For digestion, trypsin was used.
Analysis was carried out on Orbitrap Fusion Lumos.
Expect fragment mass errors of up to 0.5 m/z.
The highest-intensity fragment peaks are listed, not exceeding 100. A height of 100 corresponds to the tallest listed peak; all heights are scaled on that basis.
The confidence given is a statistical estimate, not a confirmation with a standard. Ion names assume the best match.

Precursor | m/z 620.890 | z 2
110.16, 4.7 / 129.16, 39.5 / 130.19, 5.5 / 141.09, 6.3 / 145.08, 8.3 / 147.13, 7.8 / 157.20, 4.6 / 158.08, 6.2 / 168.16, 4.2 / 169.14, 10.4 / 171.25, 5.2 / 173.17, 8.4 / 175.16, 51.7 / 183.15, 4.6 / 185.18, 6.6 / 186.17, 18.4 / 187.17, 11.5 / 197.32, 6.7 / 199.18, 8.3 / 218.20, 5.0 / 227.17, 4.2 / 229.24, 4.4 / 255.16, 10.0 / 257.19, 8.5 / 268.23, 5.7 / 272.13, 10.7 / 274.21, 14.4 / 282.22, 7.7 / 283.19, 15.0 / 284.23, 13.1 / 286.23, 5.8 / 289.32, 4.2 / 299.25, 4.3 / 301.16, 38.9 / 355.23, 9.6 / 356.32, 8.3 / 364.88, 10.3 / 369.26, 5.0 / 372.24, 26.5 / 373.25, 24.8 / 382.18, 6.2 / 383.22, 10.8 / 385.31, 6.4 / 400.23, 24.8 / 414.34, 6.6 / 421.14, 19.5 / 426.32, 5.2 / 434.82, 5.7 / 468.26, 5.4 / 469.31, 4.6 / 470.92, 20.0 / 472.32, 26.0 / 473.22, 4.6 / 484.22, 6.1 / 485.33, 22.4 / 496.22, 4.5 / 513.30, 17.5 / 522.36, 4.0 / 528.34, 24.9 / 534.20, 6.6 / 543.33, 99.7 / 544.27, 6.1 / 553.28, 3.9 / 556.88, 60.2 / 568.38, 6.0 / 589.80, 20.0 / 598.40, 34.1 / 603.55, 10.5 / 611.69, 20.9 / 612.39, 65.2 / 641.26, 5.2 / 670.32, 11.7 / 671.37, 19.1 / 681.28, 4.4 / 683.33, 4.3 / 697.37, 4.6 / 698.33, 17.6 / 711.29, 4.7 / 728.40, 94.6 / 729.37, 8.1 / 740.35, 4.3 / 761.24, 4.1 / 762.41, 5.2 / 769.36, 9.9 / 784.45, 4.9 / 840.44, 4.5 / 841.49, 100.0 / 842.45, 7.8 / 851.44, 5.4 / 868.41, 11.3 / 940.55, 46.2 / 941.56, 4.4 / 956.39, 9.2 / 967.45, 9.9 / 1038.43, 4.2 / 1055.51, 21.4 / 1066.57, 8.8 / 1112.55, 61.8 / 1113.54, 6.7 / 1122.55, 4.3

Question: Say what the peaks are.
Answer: {"y1": 175.16, "y2": 274.21, "y4": 472.32, "y5": 543.33, "y5^2": 272.13, "y6": 728.40, "y6^2": 364.88, "y7": 841.49, "y8": 940.55, "y8^2": 470.92, "y9": 1055.51, "y9^2": 528.34, "y10": 1112.55, "y10^2": 556.88, "b2": 186.17, "b3": 301.16, "b4": 400.23, "b5": 513.30, "b6": 698.33, "b7": 769.36, "b8": 868.41, "b9": 967.45, "b10": 1066.57, "y3-H2O": 355.23, "b2-H2O": 168.16, "b2-NH3": 169.14, "b3-H2O": 283.19, "b4-H2O": 382.18, "b4-NH3": 383.22, "b5-NH3": 496.22, "b6-NH3": 681.28, "b8-NH3": 851.44, "a4": 372.24, "a5": 485.33, "y2-NH3 or b5^2": 257.19, "prec-H2O^2": 611.69, "y4 13C": 473.22, "y5 13C": 544.27, "y6 13C": 729.37, "y7 13C": 842.45, "y8 13C": 941.56, "y10 13C": 1113.54}

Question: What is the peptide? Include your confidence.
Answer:
1) KGDVLK[+57.0215]AVVVR, probability 0.90

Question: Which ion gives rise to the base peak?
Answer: m/z 841.49 represents y7, namely the last 7 residues (LKAVVVR), charge 1+.

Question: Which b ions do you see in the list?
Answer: b2, b3, b4, b5, b6, b7, b8, b9 and b10.

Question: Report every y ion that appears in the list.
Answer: y1, y2, y4, y5, y6, y7, y8, y9 and y10.